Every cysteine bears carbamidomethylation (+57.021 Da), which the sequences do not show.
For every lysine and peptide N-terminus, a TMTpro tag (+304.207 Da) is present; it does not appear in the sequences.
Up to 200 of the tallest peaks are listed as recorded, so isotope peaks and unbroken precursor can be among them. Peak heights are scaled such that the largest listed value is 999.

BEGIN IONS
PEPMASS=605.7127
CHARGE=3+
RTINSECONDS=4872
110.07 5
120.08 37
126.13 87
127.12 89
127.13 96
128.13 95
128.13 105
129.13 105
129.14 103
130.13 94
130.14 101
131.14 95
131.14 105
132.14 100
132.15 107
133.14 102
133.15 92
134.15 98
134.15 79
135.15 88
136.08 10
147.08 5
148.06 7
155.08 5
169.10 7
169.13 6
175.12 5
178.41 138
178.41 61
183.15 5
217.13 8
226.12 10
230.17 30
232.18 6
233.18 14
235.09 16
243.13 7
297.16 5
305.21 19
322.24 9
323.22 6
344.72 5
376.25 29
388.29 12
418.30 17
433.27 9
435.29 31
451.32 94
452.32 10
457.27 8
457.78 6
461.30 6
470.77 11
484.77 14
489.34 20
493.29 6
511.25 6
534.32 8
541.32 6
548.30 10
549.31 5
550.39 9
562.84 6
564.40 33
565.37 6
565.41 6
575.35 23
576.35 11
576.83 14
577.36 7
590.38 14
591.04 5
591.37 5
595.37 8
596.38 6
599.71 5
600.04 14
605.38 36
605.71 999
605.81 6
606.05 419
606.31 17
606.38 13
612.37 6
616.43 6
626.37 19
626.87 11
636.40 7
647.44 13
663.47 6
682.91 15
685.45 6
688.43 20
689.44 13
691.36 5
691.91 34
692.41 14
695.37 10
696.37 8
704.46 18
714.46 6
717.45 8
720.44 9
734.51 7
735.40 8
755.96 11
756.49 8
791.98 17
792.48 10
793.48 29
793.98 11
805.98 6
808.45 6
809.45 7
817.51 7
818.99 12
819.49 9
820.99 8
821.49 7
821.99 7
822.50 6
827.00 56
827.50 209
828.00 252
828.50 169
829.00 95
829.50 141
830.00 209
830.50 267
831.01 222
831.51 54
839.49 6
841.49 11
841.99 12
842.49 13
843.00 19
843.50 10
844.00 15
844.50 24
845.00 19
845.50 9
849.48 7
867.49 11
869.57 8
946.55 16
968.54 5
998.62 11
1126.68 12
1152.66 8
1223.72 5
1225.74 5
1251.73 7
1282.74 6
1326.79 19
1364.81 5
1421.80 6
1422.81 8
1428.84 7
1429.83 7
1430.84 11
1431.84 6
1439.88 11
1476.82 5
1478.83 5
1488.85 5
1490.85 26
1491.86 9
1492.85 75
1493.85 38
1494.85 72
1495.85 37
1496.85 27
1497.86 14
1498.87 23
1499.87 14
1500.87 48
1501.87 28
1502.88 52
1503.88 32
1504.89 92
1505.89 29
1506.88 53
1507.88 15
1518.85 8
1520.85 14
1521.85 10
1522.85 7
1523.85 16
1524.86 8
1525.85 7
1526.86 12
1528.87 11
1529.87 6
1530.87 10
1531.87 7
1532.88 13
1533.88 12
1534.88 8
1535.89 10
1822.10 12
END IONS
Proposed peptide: unknown

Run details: Sample from Homo sapiens. The sample: strain: HCT116; material: cell lysate; extract: soluble fraction after 48-58 °C heat gradient; multiplexed treatments: water control, O-acetyl-ADP-ribose, ADP-ribose, nicotinamide, NAD, AMP (1 mM each). Enzymatic digestion was performed using trypsin. Fragmentation: HCD; instrument: Orbitrap Fusion Lumos.